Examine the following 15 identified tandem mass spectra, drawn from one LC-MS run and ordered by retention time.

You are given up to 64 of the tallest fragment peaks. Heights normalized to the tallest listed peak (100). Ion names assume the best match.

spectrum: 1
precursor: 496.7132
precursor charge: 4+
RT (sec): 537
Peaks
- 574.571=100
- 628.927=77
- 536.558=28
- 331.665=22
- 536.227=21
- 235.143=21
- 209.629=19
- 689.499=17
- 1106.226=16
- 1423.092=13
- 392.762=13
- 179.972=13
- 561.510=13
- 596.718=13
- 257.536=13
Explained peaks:
209.629,y3²⁺ +SRR
331.665,y5²⁺ +ED
536.227,y13³⁺
574.571,y14³⁺ +D
628.927,y15³⁺ +Y
235.143,a2
536.558,y13³⁺+i
Peptide candidates:
1. VYDQGRDDEEDEDSRR (fairly high)
Monoisotopic mass: 1982.8202 Da
Precursor mass error: +1.8 ppm

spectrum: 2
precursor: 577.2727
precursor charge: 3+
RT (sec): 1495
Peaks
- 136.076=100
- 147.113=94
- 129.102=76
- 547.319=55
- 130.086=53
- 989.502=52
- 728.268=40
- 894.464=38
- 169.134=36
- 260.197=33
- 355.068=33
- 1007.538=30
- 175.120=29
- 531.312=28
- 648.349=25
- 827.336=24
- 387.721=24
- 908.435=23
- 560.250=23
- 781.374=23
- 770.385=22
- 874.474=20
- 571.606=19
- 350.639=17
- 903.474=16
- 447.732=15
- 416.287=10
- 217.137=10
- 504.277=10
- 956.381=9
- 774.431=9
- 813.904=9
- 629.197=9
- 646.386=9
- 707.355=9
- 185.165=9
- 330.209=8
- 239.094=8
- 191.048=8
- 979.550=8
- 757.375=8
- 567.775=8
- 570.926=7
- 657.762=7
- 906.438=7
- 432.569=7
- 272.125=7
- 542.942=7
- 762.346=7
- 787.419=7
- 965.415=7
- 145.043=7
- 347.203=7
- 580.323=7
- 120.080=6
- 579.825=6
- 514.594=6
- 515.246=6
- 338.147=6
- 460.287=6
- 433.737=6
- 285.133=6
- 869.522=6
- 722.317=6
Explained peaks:
147.113,y1 +K
260.197,y2 +L
416.287,y4 +GV
531.312,y5 +D
330.209,y6²⁺ +K
774.431,y7 +D
387.721,y7²⁺
903.474,y8 +E
579.825,y11²⁺ +GVV
648.349,y12²⁺ +H
770.385,y14²⁺ +DE
813.904,y15²⁺ +S
191.048,b2 +CS
629.197,b6
728.268,b7 +V
827.336,b8 +V
956.381,b9 +E
657.762,b12²⁺ +DKD
129.102,y1-H2O
130.086,y1-NH3
571.606,prec-NH3³⁺
272.125,internal DGV
580.323,y11²⁺+i
Peptide candidates:
1. CSDEHGVVEDKDGVLK (fairly high)

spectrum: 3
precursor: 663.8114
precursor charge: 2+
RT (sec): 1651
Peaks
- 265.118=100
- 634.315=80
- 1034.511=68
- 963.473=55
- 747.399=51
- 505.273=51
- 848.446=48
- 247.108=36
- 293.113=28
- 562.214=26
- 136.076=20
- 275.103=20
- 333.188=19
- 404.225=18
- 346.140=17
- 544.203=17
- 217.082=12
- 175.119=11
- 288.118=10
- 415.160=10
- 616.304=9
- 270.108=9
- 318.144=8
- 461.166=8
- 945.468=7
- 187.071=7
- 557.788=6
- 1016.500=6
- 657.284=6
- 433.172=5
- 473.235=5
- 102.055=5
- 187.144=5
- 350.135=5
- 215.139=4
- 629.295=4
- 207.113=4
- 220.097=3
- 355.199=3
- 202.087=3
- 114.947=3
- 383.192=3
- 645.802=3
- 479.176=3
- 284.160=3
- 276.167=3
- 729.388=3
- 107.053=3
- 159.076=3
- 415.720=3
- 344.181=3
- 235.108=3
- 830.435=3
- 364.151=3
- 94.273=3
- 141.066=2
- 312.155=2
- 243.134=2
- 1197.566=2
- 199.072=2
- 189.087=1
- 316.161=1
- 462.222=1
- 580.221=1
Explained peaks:
175.119,y1 +R
276.167,y2 +T
333.188,y3 +G
404.225,y4 +A
505.273,y5 +T
634.315,y6 +E
747.399,y7 +L
848.446,y8 +T
963.473,y9 +D
1034.511,y10 +A
1197.566,y11 +Y
293.113,b2 +EY
364.151,b3 +A
479.176,b4 +D
580.221,b5 +T
316.161,y3-NH3
616.304,y6-H2O
729.388,y7-H2O
830.435,y8-H2O
415.720,y8-H2O²⁺
945.468,y9-H2O
473.235,y9-H2O²⁺
1016.500,y10-H2O
275.103,b2-H2O
346.140,b3-H2O
461.166,b4-H2O
562.214,b5-H2O
102.055,a1
265.118,a2
141.066,internal GT-H2O
159.076,internal GT
187.071,internal AD
187.144,internal TL-CO
189.087,internal DT-CO
199.072,internal DT-H2O
207.113,internal YA-CO
215.139,internal TL
217.082,internal DT
235.108,internal YA
243.134,internal LE
270.108,internal ADT-H2O
288.118,internal ADT
344.181,internal TLE
350.135,internal YAD
136.076,imm(Y)
Peptide candidates:
1. EYADTLETAGTR (high)
Monoisotopic mass: 1325.6099 Da
Precursor mass error: -1.3 ppm

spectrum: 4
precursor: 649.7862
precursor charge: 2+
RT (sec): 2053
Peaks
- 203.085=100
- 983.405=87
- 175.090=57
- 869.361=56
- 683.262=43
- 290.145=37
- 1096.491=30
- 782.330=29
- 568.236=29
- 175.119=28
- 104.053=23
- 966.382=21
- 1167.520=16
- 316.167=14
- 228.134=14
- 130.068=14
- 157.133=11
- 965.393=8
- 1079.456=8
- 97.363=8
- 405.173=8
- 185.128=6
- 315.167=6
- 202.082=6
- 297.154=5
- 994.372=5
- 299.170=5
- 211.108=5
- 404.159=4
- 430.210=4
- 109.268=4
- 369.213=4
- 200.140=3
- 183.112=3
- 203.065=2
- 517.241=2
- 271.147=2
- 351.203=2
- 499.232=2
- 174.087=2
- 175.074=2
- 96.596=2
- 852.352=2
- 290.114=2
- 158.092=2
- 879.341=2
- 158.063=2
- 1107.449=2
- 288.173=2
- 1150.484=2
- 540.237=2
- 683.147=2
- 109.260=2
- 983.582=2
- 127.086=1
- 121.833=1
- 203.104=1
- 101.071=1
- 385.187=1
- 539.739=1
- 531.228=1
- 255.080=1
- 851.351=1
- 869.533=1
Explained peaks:
175.119,y1 +R
290.145,y2 +D
405.173,y3 +D
568.236,y4 +Y
683.262,y5 +D
782.330,y6 +V
869.361,y7 +S
983.405,y8 +N
1096.491,y9 +I
1167.520,y10 +A
203.085,b2 +MA
316.167,b3 +I
430.210,b4 +N
517.241,b5 +S
158.092,y1-NH3
851.351,y7-H2O
965.393,y8-H2O
966.382,y8-NH3
1079.456,y9-NH3
539.739,y9-H2O²⁺
540.237,y9-NH3²⁺
499.232,b5-H2O
175.090,a2
288.173,a3
157.133,internal AI-CO
174.087,internal NS-CO
185.128,internal AI
200.140,internal IN-CO
202.082,internal NS
228.134,internal IN
297.154,internal INS-H2O
299.170,internal AIN
315.167,internal INS
104.053,imm(M)
Peptide candidates:
1. MAINSVDYDDR (high)
Monoisotopic mass: 1297.5609 Da
Precursor mass error: -2.3 ppm

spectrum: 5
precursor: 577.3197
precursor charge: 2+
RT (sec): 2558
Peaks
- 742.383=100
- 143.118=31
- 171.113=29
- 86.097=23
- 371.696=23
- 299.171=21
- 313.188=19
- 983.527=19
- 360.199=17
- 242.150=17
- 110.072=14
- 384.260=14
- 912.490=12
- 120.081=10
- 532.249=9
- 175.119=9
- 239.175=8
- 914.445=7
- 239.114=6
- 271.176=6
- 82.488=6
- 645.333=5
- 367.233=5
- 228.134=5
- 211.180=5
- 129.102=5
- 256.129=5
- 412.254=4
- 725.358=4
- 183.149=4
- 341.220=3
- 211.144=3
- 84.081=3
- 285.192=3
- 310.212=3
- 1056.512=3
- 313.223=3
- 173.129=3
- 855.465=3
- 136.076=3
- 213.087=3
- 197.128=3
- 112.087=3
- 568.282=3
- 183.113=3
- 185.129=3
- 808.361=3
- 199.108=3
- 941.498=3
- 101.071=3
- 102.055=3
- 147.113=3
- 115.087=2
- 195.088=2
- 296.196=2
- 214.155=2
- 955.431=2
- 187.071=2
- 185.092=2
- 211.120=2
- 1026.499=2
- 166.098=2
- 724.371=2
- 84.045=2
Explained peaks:
175.119,y1 +R
360.199,y3 +GQ
532.249,y5 +GD
645.333,y6 +L
742.383,y7 +P
371.696,y7²⁺
855.465,y8 +L
912.490,y9 +G
983.527,y10 +A
171.113,b2 +AV
242.150,b3 +A
299.171,b4 +G
412.254,b5 +L
724.371,y7-H2O
725.358,y7-NH3
143.118,a2
214.155,a3
271.176,a4
384.260,a5
183.149,internal LP-CO
211.144,internal LP
228.134,internal VAG
341.220,internal VAGL
84.045,imm(Q-NH3)
86.097,imm(L/I)
101.071,imm(Q)
112.087,imm(R-NH3)
Peptide candidates:
1. AVAGLPLGDGQR (high)
Monoisotopic mass: 1152.6251 Da
Precursor mass error: -0.2 ppm

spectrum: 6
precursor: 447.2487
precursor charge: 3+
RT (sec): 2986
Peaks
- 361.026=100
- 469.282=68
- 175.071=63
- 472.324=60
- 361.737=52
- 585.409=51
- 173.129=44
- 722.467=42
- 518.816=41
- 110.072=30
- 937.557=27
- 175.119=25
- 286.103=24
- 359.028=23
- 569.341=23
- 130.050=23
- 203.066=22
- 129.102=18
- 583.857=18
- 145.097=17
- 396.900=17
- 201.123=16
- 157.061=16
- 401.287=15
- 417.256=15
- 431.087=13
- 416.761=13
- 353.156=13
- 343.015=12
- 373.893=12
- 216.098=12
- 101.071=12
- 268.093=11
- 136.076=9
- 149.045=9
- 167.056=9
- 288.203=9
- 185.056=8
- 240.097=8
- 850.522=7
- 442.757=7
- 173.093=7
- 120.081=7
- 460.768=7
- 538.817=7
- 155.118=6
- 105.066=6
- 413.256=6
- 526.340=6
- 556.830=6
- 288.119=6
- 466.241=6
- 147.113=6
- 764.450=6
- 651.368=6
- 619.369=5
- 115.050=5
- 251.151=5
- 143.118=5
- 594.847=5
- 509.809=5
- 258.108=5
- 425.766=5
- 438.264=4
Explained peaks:
175.119,y1 +R
288.203,y2 +L
401.287,y3 +L
472.324,y4 +A
585.409,y5 +L
722.467,y6 +H
361.737,y6²⁺
850.522,y7 +Q
425.766,y7²⁺
937.557,y8 +S
469.282,y8²⁺
518.816,y9²⁺ +V
569.341,y10²⁺ +T
203.066,b2 +DS
417.256,y7-NH3²⁺
460.768,y8-NH3²⁺
509.809,y9-H2O²⁺
185.056,b2-H2O
286.103,b3-H2O
175.071,a2
173.129,internal TV-CO
201.123,internal TV
216.098,internal SQ
251.151,internal HL
353.156,internal SQH
466.241,internal SQHL
101.071,imm(Q)
110.072,imm(H)
Peptide candidates:
1. DSTVSQHLALLR (high)
Monoisotopic mass: 1338.7256 Da
Precursor mass error: -1.0 ppm

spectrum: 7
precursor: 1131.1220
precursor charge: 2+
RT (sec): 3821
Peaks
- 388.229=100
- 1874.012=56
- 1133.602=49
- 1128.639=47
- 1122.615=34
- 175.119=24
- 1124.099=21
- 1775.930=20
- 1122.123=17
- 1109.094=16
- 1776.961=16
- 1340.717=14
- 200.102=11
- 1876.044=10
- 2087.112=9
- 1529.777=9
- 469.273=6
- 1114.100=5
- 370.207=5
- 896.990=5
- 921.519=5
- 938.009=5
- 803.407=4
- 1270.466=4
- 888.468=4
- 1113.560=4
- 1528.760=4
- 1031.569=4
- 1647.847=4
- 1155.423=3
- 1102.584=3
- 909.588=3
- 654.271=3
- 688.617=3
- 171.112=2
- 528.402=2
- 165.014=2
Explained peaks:
175.119,y1 +R
388.229,y4 +AAA
803.407,y8
1128.639,y11 +LLV
1340.717,y13 +PD
896.990,y18²⁺
1031.569,y21²⁺ +IGV
200.102,b2 +AQ
370.207,b4 +IG
469.273,b5 +V
921.519,b10
1133.602,b12 +PD
1874.012,b19
2087.112,b22 +AAA
1775.930,y18-NH3
888.468,y18-NH3²⁺
938.009,y19-NH3²⁺
1122.123,prec-H2O²⁺
1122.615,prec-NH3²⁺
171.112,internal IG
Peptide candidates:
1. AQIGVPAGARPDLLVTQADAAAR (fairly high)
Monoisotopic mass: 2260.2288 Da
Precursor mass error: +0.3 ppm

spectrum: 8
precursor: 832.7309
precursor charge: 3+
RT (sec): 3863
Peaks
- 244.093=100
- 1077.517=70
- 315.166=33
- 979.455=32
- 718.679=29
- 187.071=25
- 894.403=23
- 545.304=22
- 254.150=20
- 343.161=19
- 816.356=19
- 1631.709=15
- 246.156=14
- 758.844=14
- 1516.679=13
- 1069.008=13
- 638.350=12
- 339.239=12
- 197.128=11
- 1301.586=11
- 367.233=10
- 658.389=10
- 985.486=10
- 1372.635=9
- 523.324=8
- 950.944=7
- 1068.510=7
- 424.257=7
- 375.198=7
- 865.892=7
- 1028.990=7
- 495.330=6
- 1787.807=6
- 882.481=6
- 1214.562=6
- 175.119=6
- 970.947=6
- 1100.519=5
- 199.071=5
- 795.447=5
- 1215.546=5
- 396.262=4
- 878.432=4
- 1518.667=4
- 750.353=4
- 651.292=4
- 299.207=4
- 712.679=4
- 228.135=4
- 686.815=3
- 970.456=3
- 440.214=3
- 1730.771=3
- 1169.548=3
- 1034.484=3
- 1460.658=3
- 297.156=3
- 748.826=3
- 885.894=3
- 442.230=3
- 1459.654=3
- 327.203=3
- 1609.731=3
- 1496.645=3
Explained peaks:
175.119,y1 +R
246.156,y2 +A
375.198,y3 +E
545.304,y5 +GL
658.389,y6 +L
795.447,y7 +H
882.481,y8 +S
985.486,y9 +C
1100.519,y10 +D
1214.562,y11 +N
1301.586,y12 +S
651.292,y12²⁺
1372.635,y13 +A
686.815,y13²⁺
1459.654,y14 +S
1516.679,y15 +G
758.844,y15²⁺
1631.709,y16 +D
816.356,y16²⁺
1730.771,y17 +V
865.892,y17²⁺
1787.807,y18 +G
894.403,y18²⁺
950.944,y19²⁺ +L
979.455,y20²⁺ +G
1028.990,y21²⁺ +V
1077.517,y22²⁺ +P
187.071,b2 +DA
244.093,b3 +G
343.161,b4 +V
440.214,b5 +P
885.894,y18-NH3²⁺
970.456,y20-H2O²⁺
970.947,y20-NH3²⁺
1068.510,y22-H2O²⁺
1069.008,y22-NH3²⁺
315.166,a4
197.128,internal VP
228.135,internal AGV
254.150,internal GVP
327.203,internal VGLG
367.233,internal PVGL
424.257,internal PVGLG
523.324,internal PVGLGV
1460.658,y14+i
Peptide candidates:
1. DAGVPVGLGVDGSASNDCSHLGLEAR (fairly high)

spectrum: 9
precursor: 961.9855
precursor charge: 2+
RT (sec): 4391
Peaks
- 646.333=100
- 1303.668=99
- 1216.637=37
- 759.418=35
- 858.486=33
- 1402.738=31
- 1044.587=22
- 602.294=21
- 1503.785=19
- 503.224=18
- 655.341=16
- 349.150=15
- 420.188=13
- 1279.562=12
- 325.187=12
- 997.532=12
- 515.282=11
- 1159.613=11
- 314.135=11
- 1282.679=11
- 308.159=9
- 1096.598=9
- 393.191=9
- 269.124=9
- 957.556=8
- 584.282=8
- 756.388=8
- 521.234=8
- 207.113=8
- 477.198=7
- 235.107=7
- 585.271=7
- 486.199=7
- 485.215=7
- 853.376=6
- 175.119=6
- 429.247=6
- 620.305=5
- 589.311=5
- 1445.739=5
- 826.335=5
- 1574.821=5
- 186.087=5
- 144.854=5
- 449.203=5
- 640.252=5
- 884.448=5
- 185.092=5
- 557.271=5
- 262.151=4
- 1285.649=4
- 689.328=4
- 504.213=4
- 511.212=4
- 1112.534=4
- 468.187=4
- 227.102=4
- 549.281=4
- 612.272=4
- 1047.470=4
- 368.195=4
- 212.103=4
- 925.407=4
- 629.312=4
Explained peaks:
175.119,y1 +R
262.151,y2 +S
393.191,y3 +M
549.281,y5 +GV
646.333,y6 +P
759.418,y7 +L
858.486,y8 +V
957.556,y9 +V
1044.587,y10 +S
1159.613,y11 +D
1216.637,y12 +G
1303.668,y13 +S
1402.738,y14 +V
1503.785,y15 +T
1574.821,y16 +A
235.107,b2 +SF
349.150,b3 +N
420.188,b4 +A
521.234,b5 +T
620.305,b6 +V
629.312,y6-NH3
1285.649,y13-H2O
503.224,b5-H2O
504.213,b5-NH3
602.294,b6-H2O
689.328,b7-H2O
1047.470,b11-H2O
207.113,a2
186.087,internal NA
Peptide candidates:
1. SFNATVSGDSVVLPGVMSR (high)
Monoisotopic mass: 1921.9568 Da
Precursor mass error: -0.2 ppm
Probably co-isolated: SPEYYWVLQTPEGPQK, charge 2, m/z 961.47; its peaks: b2 185.092, b3 314.135, y4 429.247, b4 477.198, y6 655.341, y7 756.388, b6 826.335, y8 884.448, b7 925.407, y9 997.532, y10 1096.598, y11 1282.679, y12 1445.739

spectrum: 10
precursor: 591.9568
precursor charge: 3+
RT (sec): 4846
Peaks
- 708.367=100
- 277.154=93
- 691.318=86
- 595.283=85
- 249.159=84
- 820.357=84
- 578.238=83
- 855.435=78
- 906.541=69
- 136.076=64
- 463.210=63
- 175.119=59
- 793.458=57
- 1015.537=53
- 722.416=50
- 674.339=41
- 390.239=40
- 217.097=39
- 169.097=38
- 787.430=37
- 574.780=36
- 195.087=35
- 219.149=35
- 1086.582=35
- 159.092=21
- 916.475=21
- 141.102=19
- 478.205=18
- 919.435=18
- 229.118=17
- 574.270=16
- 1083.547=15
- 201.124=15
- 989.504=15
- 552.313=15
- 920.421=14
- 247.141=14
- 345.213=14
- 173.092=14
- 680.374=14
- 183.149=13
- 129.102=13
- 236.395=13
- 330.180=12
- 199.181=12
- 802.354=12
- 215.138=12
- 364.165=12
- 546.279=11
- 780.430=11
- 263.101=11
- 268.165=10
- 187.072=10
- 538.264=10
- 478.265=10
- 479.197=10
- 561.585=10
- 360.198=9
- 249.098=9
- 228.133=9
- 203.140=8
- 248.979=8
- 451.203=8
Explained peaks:
175.119,y1 +R
360.198,y4 +GAG
463.210,y5 +C
578.238,y6 +D
691.318,y7 +I
820.357,y8 +E
919.435,y9 +V
195.087,b2 +HG
538.264,b5 +TEL
595.283,b6 +G
708.367,b7 +I
855.435,b8 +F
1083.547,b10 +VE
802.354,y8-H2O
680.374,a7
Peptide candidates:
1. HGTELGIFVEIDCGAGR (fairly high)

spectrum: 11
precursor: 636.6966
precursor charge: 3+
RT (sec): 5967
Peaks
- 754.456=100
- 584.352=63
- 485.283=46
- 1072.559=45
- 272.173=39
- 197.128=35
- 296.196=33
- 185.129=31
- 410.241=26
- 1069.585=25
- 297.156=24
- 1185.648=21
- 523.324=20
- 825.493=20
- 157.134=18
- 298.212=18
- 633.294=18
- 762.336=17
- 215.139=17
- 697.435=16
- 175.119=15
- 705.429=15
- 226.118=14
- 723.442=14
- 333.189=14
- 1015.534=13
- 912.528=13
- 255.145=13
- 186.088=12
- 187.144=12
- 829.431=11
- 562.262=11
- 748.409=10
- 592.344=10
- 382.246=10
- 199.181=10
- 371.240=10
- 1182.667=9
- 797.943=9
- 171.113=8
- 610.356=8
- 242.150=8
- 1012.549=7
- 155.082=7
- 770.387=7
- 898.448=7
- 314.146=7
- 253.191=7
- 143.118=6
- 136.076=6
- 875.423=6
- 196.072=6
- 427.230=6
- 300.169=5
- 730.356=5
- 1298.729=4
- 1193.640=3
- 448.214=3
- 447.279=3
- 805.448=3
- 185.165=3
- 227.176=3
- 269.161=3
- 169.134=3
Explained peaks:
175.119,y1 +R
272.173,y2 +P
371.240,y3 +V
485.283,y4 +N
584.352,y5 +V
697.435,y6 +L
754.456,y7 +G
825.493,y8 +A
912.528,y9 +S
1015.534,y10 +C
1072.559,y11 +G
1185.648,y12 +L
1298.729,y13 +L
797.943,y17²⁺
215.139,b2 +LT
610.356,b7
723.442,b8 +L
255.145,y2-NH3
197.128,b2-H2O
296.196,b3-H2O
592.344,b7-H2O
705.429,b8-H2O
1193.640,b14-H2O
187.144,a2
143.118,internal LG-CO
155.082,internal PG
157.134,internal AL-CO
171.113,internal LG
185.129,internal AL
199.181,internal LL-CO
226.118,internal PGA
227.176,internal LL
242.150,internal AGL
297.156,internal PGAA
298.212,internal ALL
410.241,internal VNVP
523.324,internal PGAALL
Peptide candidates:
1. LTVPGAALLGCSAGLVNVPR (fairly high)

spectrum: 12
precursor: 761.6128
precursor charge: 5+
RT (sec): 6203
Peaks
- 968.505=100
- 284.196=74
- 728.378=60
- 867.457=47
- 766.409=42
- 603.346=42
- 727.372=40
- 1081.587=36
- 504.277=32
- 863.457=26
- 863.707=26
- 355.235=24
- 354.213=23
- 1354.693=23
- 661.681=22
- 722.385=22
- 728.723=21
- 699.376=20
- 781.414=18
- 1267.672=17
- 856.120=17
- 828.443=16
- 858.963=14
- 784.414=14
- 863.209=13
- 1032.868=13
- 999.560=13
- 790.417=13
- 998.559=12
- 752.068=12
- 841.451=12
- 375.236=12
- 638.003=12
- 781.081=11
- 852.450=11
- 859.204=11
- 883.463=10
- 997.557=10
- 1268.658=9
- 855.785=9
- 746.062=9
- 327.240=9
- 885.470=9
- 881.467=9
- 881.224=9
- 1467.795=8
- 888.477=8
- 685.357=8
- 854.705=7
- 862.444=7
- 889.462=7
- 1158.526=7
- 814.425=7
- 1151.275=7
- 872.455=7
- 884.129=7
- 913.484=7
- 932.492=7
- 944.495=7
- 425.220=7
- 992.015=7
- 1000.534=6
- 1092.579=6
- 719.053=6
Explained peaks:
375.236,y3 +SIR
504.277,y4 +E
603.346,y5 +V
766.409,y6 +Y
867.457,y7 +T
968.505,y8 +T
1081.587,y9 +L
1267.672,y10 +W
1354.693,y11 +S
1467.795,y12 +L
1032.868,y27³⁺
284.196,b3 +ALV
355.235,b4 +A
327.240,a4
354.213,internal KPQ
Peptide candidates:
1. ALVAPAGKPQPALLEQHQHAAHALSWLTTYVESIR (fairly high)
Monoisotopic mass: 3803.0271 Da
Precursor mass error: +0.1 ppm

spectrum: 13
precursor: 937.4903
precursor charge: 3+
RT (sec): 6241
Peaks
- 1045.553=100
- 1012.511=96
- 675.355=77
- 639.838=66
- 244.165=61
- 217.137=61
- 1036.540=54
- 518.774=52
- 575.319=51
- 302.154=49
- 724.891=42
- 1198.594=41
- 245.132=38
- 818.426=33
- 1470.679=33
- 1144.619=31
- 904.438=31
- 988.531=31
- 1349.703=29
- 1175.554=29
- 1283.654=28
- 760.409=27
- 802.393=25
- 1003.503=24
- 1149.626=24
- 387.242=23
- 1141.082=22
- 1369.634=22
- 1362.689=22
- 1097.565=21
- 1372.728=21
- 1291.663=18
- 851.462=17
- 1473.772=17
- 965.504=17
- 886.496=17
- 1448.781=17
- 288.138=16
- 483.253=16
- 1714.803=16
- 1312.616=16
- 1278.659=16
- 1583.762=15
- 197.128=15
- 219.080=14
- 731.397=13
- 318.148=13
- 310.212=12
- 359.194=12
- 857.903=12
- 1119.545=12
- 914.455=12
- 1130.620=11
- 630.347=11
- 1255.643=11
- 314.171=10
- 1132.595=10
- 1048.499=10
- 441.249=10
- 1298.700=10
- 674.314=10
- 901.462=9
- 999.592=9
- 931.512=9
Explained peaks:
244.165,y2 +PK
359.194,y3 +D
630.347,y6 +SLA
731.397,y7 +T
818.426,y8 +S
931.512,y9 +L
988.531,y10 +G
1045.553,y11 +G
1144.619,y12 +V
1291.663,y13 +M(ox)
1362.689,y14 +A
197.128,b2 +VP
310.212,b3 +L
851.462,b8
965.504,b9 +N
1036.540,b10 +A
1149.626,b11 +I
1278.659,b12 +E
1349.703,b13 +A
1448.781,b14 +V
1298.700,y14-CH4SO
1132.595,b11-NH3
314.171,internal AIE
318.148,internal VAM(ox)
Peptide candidates:
1. VPLGNEQINAIEAVAM(ox)VGGLSTSLADPK (fairly high)
2. PVLGNEQINAIEAVAM(ox)VGGLSTSLADPK (very low)
Two adjacent residues could be the other way round.
Monoisotopic mass: 2809.4532 Da
Precursor mass error: -1.5 ppm
Probably co-isolated: GVMLTGGGAMLGELDLALR, charge 2, m/z 937.50; its peaks: b3 288.138, y8 886.496, y10 1130.620, y14 1372.728, y15 1473.772

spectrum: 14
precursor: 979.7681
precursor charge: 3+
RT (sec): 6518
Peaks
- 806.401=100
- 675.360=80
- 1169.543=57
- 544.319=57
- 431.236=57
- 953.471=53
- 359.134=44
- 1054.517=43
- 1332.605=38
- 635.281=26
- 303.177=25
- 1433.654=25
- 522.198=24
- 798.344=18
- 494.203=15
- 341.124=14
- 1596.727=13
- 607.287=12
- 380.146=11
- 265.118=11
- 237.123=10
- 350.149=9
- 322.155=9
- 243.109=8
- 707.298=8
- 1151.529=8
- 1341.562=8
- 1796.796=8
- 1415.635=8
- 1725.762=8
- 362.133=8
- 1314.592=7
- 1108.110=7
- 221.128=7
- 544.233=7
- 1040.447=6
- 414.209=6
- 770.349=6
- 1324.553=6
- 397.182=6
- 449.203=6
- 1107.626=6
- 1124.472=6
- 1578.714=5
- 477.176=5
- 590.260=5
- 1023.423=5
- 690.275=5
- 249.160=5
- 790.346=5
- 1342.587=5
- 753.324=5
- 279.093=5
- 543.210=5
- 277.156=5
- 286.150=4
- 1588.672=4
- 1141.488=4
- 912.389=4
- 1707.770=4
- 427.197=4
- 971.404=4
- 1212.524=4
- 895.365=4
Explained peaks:
303.177,y2 +QR
431.236,y3 +Q
544.319,y4 +I
675.360,y5 +M
806.401,y6 +M
953.471,y7 +F
1054.517,y8 +T
1169.543,y9 +D
1332.605,y10 +Y
1433.654,y11 +T
1596.727,y12 +Y
1725.762,y13 +E
1796.796,y14 +A
359.134,b3 +GDW
522.198,b4 +Y
635.281,b5 +L
798.344,b6 +Y
912.389,b7 +N
1040.447,b8 +Q
1141.488,b9 +T
1212.524,b10 +A
1341.562,b11 +E
286.150,y2-NH3
414.209,y3-NH3
1151.529,y9-H2O
1314.592,y10-H2O
1415.635,y11-H2O
1578.714,y12-H2O
790.346,y12-NH3²⁺
341.124,b3-H2O
895.365,b7-NH3
1023.423,b8-NH3
1124.472,b9-NH3
1324.553,b11-NH3
1588.672,b13-NH3
494.203,a4
607.287,a5
770.349,a6
237.123,internal YT-CO
243.109,internal NQ
249.160,internal YL-CO
265.118,internal YT
277.156,internal YL
322.155,internal WY-CO
350.149,internal WY
362.133,internal TYD-H2O
380.146,internal TYD
543.210,internal YTYD
Peptide candidates:
1. GDWYLYNQTAEYTYDTFMMIQQR (high)
Monoisotopic mass: 2936.2786 Da
Precursor mass error: +1.3 ppm

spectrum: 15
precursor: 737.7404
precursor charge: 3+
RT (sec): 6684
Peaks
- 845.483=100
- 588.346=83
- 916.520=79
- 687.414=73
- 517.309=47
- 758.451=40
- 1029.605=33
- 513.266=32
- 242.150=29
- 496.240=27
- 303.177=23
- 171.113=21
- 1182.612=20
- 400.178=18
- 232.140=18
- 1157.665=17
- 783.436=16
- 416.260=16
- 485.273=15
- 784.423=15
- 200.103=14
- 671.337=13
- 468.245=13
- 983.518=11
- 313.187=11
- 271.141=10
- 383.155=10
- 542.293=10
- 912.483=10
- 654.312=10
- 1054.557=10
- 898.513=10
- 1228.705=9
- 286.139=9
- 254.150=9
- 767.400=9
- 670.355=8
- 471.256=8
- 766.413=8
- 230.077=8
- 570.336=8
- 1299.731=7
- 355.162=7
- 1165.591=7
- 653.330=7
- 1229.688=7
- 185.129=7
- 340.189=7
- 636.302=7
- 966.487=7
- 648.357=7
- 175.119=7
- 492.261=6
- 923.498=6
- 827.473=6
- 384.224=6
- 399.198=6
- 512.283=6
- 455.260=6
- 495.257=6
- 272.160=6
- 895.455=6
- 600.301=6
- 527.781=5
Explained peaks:
175.119,y1 +R
232.140,y2 +G
303.177,y3 +A
416.260,y4 +L
517.309,y5 +T
588.346,y6 +A
687.414,y7 +V
758.451,y8 +A
845.483,y9 +S
916.520,y10 +A
1029.605,y11 +L
1157.665,y12 +Q
1228.705,y13 +A
1299.731,y14 +A
171.113,b2 +GL
286.139,b3 +D
400.178,b4 +N
513.266,b5 +I
600.301,b6 +S
671.337,b7 +A
784.423,b8 +L
912.483,b9 +Q
983.518,b10 +A
1054.557,b11 +A
1182.612,b12 +Q
570.336,y6-H2O
827.473,y9-H2O
898.513,y10-H2O
383.155,b4-NH3
495.257,b5-H2O
496.240,b5-NH3
653.330,b7-H2O
654.312,b7-NH3
766.413,b8-H2O
767.400,b8-NH3
895.455,b9-NH3
966.487,b10-NH3
1165.591,b12-NH3
485.273,a5
185.129,internal AL
200.103,internal QA
230.077,internal DN
242.150,internal LQ
254.150,internal ISA-H2O
271.141,internal QAA
272.160,internal ISA
313.187,internal ALQ
384.224,internal ALQA
399.198,internal QAAQ
Peptide candidates:
1. GLDNISALQAAQLASAVATLAGR (high)
Monoisotopic mass: 2210.2019 Da
Precursor mass error: -1.1 ppm

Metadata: The sample was taken from Paracoccus denitrificans SD1. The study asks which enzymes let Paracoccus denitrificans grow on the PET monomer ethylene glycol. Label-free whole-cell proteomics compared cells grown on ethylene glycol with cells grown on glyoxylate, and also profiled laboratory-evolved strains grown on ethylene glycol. For digestion, trypsin was used. Measured on Orbitrap Exploris 480 (HCD).